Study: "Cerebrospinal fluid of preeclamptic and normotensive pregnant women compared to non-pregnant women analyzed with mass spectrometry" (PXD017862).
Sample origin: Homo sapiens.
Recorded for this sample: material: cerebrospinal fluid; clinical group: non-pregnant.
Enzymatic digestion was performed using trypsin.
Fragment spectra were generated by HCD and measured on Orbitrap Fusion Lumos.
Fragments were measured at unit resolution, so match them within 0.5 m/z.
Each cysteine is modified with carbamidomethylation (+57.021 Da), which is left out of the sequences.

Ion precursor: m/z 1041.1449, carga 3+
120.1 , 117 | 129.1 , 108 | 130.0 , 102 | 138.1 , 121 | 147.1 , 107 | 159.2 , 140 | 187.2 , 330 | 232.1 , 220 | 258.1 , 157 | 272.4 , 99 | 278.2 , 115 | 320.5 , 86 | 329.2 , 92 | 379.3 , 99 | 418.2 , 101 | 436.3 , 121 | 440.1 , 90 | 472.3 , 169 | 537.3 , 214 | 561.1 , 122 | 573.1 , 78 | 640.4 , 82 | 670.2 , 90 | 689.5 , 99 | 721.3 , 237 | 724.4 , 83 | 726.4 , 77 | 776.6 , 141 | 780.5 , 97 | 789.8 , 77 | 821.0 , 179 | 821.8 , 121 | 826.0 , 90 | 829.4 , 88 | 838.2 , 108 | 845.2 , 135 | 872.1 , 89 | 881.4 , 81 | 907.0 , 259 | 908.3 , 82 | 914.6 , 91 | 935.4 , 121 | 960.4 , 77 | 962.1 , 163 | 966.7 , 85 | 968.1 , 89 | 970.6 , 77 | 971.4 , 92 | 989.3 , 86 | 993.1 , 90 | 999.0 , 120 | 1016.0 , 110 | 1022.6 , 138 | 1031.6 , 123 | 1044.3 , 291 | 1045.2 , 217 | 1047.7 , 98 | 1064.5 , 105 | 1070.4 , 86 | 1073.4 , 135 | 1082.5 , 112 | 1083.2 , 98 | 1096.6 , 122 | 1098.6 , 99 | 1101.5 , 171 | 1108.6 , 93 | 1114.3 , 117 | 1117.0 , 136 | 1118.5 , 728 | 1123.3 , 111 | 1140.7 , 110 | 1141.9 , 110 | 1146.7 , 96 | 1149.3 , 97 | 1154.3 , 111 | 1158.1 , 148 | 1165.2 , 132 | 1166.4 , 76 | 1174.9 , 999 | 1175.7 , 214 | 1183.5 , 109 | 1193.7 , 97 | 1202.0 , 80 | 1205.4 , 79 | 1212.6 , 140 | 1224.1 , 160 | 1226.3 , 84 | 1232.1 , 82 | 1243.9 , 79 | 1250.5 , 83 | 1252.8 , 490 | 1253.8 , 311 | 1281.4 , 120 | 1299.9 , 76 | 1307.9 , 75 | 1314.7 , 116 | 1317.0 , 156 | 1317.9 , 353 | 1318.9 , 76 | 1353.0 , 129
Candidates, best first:
* ECQAEGVLFFQGDREWFWDLATGTMK (99%)
Modified residues: only the fixed ones | Formula: C141H201N35O42S2 | Theoretical neutral mass: 3120.4110 Da | Precursor mass error: +0.6 ppm | Share of listed intensity explained: 32% | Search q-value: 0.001 | From protein: Hemopexin (HPX, P02790) | Neutral mass: 3120.413 Da | Termini: one end was not made by the enzyme
Fragment ions: y19++ = 1174.9, y18++ = 1118.5, y21++ = 1252.8, y15++ = 907.0, y7+ = 721.3, y5+ = 537.3, y13++ = 821.0, y20++ = 1224.1, y22++ = 1317.0, imm(W) = 159.2, y9+ = 1022.6, y23++ = 1353.0, y4+ = 436.3, imm(F) = 120.1, y2+ = 278.2, y1-H2O+ = 129.1, y1+ = 147.1, b3+ or y4-H2O+ = 418.2, y3+ = 379.3